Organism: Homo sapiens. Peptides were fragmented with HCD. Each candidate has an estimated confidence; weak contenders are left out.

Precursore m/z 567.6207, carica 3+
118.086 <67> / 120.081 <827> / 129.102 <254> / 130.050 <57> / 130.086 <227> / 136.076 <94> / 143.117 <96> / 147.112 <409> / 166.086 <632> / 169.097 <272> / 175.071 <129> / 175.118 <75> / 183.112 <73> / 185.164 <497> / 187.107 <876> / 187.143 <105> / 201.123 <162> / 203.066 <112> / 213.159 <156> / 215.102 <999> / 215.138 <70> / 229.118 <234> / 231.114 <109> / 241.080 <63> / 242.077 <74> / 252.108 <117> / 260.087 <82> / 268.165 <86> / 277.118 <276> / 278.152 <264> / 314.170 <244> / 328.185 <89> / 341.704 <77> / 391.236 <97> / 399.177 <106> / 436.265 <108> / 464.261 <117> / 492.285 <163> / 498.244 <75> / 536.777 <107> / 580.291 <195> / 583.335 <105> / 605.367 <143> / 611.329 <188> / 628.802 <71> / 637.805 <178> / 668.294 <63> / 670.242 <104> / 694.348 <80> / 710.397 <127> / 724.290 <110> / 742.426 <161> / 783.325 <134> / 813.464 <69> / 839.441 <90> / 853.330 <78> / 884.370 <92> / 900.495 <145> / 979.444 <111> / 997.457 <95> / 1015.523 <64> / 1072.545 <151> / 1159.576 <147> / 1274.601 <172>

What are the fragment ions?
147.112 y1 +K
278.152 y2 +M
391.236 y3 +L
492.285 y4 +T
605.367 y5 +L
742.426 y6 +H
813.464 y7 +A
900.495 y8 +S
1015.523 y9 +D
1072.545 y10 +G
536.777 y10++
1159.576 y11 +S
580.291 y11++
1274.601 y12 +D
637.805 y12++
694.348 y13++ +L
215.102 b2 +VD
314.170 b3 +V
129.102 y1-H2O
130.086 y1-NH3
628.802 y12-H2O++
187.107 a2
175.071 DS-CO internal
185.164 VL-CO internal
187.143 LT-CO internal
201.123 LD-CO internal
203.066 DS internal
213.159 VL internal
215.138 LT internal
229.118 LD internal
242.077 DSG-H2O internal
260.087 DSG internal
328.185 DVL internal

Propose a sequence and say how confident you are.
1. VDVLDSGDSAHLTLMK | firm, 99%

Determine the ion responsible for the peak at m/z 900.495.
m/z 900.495 is y8: the last 8 residues (SAHLTLMK), charge 1+.